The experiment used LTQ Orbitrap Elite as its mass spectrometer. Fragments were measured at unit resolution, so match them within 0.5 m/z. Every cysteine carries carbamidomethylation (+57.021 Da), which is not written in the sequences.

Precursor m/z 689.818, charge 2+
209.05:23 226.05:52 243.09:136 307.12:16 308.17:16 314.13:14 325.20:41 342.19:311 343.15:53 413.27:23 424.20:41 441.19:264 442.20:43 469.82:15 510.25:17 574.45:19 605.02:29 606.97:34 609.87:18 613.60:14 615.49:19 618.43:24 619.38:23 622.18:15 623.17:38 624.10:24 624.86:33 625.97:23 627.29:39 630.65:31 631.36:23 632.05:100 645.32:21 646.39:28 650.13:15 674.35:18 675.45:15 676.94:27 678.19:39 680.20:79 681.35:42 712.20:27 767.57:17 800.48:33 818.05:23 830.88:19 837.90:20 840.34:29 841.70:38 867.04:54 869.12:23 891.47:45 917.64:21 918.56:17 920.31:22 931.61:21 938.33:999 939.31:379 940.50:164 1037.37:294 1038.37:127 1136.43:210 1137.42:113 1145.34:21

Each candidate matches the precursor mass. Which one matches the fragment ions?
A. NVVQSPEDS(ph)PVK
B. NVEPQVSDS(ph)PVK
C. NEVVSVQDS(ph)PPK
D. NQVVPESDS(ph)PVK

Option D: NQVVPESDS(ph)PVK. Looking at matched b and y ions, we get 7 for A, 7 for B, 4 for C and 12 for D.

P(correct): 0.98
Identified fragments: 226.05 b2-17, 243.09 b2, 314.13 a3, 342.19 b3, 343.15 y3, 413.27 a4, 424.20 b4-17, 441.19 b4, 442.20 b4 M+1, 712.20 y6, 840.34 y8-98, 920.31 y8-18, 938.33 y8, 939.31 y8 M+1, 1037.37 y9, 1038.37 y9 M+1, 1136.43 y10, 1137.42 y10 M+1